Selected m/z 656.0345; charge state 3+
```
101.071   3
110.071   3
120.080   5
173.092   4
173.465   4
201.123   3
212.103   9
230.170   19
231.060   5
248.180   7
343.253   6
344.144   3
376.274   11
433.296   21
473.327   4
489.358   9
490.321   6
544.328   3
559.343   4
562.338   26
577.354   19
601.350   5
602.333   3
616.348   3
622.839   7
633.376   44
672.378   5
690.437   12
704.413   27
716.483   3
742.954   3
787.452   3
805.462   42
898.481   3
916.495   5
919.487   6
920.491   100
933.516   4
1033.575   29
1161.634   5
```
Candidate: [+229.1629]-IFSIDDLQTAAE[+57.0215]K[+229.1629], probability 90%
Mods: a TMT 6/10/11-plex tag on the N-terminus, carbamidomethylation on E12 and a TMT 6/10/11-plex tag on K13 | Elemental formula: C82[13C]8H146N18[15N]2O28 | Precursor error: -0.4 ppm | Intensity explained: 81% | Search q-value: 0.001 | Taxon: Chaetomium thermophilum | Order not shown by the fragments: none
Annotated peaks:
mz,ion
376.274,y1
562.338,y2
633.376,y3
704.413,y4
933.516,y6
343.253,b1
490.321,b2
577.354,b3
690.437,b4
805.462,b5
920.491,b6
1033.575,b7
1161.634,b8
544.328,y2-18
616.348,y3-17
916.495,y6-17
559.343,b3-18
787.452,b5-18
173.092,int. TA
201.123,int. SI
231.060,int. DD
344.144,int. IDD
101.071,immonium Q
120.080,immonium F
230.170,whole tag

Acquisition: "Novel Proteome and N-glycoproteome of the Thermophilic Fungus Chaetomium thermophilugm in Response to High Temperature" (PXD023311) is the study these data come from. The sample derives from Thermochaetoides thermophila. The sample: strain: CGMCC 3.17990; material: mycelium; medium: CCM medium; time: 3 days growth; temperature: 30, 50 and 55 °C mixed in one TMT set; fraction: 18. The digest was prepared with trypsin. Mass spectrometer: Q Exactive Plus. Fragmentation method: HCD.